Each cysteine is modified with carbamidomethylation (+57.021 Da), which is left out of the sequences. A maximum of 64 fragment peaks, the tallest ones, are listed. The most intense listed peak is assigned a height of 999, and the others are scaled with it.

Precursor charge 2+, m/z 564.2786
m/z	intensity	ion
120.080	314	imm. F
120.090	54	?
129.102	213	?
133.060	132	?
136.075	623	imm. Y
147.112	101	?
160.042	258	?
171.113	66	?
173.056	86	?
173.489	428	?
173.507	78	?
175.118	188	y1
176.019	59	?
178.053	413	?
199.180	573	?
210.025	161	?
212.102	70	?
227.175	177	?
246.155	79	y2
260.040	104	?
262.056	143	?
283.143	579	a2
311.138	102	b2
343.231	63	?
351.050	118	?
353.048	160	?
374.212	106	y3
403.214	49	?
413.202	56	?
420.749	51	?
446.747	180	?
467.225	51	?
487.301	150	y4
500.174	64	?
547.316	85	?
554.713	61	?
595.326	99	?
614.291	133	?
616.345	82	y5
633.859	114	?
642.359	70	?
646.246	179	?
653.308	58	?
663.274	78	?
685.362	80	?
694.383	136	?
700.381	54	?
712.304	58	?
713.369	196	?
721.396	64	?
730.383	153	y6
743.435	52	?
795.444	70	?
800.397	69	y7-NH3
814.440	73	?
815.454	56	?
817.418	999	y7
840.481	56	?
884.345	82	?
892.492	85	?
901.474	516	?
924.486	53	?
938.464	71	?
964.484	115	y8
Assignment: YFSNELQAR (confidence 0.99)
Formula: C50H74N14O16 | Calculated monoisotopic mass: 1126.5407 Da | Mass error: +1.7 ppm | Source protein: NACHT, LRR and PYD domains-containing protein 3 (Nlrp3, Q8R4B8) | Protein positions: 381-389 | Measured neutral mass: 1126.543 Da

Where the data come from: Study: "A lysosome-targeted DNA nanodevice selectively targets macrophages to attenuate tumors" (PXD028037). The sample was obtained from Mus musculus. The sample was digested using trypsin. Acquisition: HCD on Orbitrap Fusion Lumos.